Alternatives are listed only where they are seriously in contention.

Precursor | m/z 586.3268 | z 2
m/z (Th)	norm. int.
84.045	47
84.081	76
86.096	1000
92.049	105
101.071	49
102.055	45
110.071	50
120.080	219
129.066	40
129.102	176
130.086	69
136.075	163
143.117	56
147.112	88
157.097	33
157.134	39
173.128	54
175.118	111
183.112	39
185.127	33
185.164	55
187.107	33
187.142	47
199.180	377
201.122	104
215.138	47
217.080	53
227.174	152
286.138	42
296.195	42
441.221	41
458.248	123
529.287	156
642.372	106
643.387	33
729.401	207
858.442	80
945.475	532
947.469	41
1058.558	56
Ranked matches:
1. LLSESIAPWR (prob. 99%)
Monoisotopic mass: 1170.6397 Da
Precursor error: -0.6 ppm
Backbone bonds with an ion: 8 of 9
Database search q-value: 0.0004
Stretches of unproven order: P8-W9
Peak assignments:
imm. L/I: 86.096
y8: 945.475
a2: 199.180
y6: 729.401
y4: 529.287
b2: 227.174
y3: 458.248
y1: 175.118
y5: 642.372
int. LS: 201.122
y7: 858.442
y9: 1058.558
int. LS-CO: 173.128
int. SE: 217.080
imm. E-H2O: 84.045
imm. E: 102.055
b3-H2O: 296.195
y3-NH3: 441.221
int. IA-CO: 157.134
int. LS-H2O: 183.112
int. IA: 185.127

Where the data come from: Cleavage enzyme: trypsin. Precursors were fragmented using HCD; instrument: Q Exactive.